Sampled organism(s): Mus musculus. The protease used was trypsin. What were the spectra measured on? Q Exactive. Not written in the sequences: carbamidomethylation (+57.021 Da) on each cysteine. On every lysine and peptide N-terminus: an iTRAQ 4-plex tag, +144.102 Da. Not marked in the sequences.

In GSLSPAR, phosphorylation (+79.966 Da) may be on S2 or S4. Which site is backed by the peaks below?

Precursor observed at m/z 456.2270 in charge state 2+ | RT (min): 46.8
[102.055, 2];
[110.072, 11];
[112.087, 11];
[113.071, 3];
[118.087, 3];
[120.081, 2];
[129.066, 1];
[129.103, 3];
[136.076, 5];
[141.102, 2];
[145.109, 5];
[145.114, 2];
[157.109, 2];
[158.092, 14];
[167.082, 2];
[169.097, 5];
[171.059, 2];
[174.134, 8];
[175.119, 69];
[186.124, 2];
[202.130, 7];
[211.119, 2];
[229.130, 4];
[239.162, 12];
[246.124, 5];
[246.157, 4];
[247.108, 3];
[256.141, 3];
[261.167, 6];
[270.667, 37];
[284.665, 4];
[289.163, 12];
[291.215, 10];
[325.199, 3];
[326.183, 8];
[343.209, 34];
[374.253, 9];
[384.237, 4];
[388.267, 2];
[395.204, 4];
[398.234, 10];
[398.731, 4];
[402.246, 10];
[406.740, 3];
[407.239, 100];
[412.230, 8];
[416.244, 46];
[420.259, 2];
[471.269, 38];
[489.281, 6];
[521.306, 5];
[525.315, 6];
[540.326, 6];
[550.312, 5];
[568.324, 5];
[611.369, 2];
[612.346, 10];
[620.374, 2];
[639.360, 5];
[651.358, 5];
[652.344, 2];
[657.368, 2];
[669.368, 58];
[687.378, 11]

The peptide is GSLS(ph)PAR; the site is S4. Ion evidence (b(2) at 289.163 and b(3) at 402.246) fits S4, not S2.

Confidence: high, 99%
Peak identities:
m/z 112.087: immonium R-NH3
m/z 141.102: int PA-CO
m/z 145.109: whole tag
m/z 157.109: y(1)-H2O
m/z 158.092: y(1)-NH3
m/z 169.097: int PA
m/z 174.134: a(1)
m/z 175.119: y(1)
m/z 202.130: b(1)
m/z 229.130: y(2)-NH3
m/z 246.157: y(2)
m/z 261.167: a(2)
m/z 289.163: b(2)
m/z 325.199: y(3)-H2O
m/z 326.183: y(3)-NH3
m/z 343.209: y(3)
m/z 374.253: a(3)
m/z 384.237: b(3)-H2O
m/z 402.246: b(3)
m/z 407.239: precursor-H3PO4++
m/z 412.230: y(4)-H3PO4
m/z 471.269: b(4)-H3PO4
m/z 525.315: y(5)-H3PO4
m/z 568.324: b(5)-H3PO4
m/z 612.346: y(6)-H3PO4
m/z 639.360: b(6)-H3PO4